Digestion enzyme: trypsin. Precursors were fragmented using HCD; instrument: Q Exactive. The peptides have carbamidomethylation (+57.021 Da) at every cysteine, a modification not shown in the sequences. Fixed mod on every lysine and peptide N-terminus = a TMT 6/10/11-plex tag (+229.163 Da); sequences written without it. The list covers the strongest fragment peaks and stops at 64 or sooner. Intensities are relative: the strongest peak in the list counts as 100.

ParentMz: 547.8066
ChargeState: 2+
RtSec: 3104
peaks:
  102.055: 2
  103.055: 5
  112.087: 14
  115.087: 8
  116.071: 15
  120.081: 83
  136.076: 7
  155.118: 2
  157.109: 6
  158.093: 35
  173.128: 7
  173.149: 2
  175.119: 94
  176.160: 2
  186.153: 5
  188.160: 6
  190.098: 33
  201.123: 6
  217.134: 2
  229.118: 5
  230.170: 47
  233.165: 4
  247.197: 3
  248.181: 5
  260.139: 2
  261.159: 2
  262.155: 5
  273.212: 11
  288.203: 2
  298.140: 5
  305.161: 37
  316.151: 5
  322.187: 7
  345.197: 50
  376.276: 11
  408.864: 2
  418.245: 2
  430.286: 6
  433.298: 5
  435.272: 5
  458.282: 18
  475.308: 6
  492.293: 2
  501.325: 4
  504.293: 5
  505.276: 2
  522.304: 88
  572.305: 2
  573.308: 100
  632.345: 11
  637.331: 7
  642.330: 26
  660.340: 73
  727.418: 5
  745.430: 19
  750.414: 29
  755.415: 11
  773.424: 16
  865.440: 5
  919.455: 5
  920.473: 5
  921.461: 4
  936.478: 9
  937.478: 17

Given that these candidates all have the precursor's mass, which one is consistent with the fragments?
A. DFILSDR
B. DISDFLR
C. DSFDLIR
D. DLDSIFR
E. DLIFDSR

The answer is D. Matched ions (b and y): 3 for A, 8 for B, 4 for C, 11 for D and 6 for E.

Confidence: 99%
Fragment assignments: y1+ +R at 175.119; y2+ +F at 322.187; y3+ +I at 435.272; y4+ +S at 522.304; y5+ +D at 637.331; y6+ +L at 750.414; b1+ +D at 345.197; b2+ +L at 458.282; b3+ +D at 573.308; b4+ +S at 660.340; b5+ +I at 773.424; y1-H2O+ at 157.109; y1-NH3+ at 158.093; y2-NH3+ at 305.161; y3-NH3+ at 418.245; y4-H2O+ at 504.293; y4-NH3+ at 505.276; b4-H2O+ at 642.330; b5-H2O+ at 755.415; a2+ at 430.286; a4+ at 632.345; a5+ at 745.430; int. SI-CO at 173.128; int. SI at 201.123; int. LD at 229.118; int. IF-CO at 233.165; int. IF at 261.159; int. LDS-H2O at 298.140; int. LDS at 316.151; R-NH3 immonium at 112.087; F immonium at 120.081; intact tag at 230.170